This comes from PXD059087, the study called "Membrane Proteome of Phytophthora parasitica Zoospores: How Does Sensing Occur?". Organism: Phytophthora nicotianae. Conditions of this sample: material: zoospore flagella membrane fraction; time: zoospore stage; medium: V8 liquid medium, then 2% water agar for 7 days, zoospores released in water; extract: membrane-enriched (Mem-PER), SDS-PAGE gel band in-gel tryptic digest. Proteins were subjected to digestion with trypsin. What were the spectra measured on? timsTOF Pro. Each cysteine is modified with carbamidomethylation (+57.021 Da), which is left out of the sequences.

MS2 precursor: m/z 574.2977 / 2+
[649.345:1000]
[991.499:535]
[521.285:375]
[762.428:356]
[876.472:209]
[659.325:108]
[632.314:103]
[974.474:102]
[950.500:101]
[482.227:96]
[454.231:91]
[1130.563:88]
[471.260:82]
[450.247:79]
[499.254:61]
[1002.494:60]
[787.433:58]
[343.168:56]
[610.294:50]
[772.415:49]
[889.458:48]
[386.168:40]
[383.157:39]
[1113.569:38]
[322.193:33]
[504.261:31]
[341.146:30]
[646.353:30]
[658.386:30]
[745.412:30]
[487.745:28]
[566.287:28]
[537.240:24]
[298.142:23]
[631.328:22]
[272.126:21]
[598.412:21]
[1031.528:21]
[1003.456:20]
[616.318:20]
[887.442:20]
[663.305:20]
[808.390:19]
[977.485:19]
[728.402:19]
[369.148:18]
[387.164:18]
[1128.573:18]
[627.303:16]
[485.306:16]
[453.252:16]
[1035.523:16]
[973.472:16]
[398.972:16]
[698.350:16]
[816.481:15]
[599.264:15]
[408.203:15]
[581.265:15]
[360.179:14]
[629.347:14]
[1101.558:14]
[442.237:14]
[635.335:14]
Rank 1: GVDNIQAQFR
Conf.: high
Calculated monoisotopic mass: 1146.5782 Da
Intensity explained: 68%
Bond coverage: 7 of 9
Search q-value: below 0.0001
Protein's organism: Phytophthora nicotianae
Neutral mass: 1146.581 Da
Residues the ladder does not order: G1-V2, Q8-F9
Fragment assignments:
y3+ 450.247
y4+ 521.285
y5+ 649.345
y6+ 762.428
y7+ 876.472
y8+ 991.499
b3+ 272.126
b4+ 386.168
b5+ 499.254
b7+ 698.350
b9+ 973.472
y4-NH3+ 504.261
y5-NH3+ 632.314
y8-NH3+ 974.474
y8-NH3++ 487.745
b5-NH3+ 482.227
b8-H2O+ 808.390
a5+ 471.260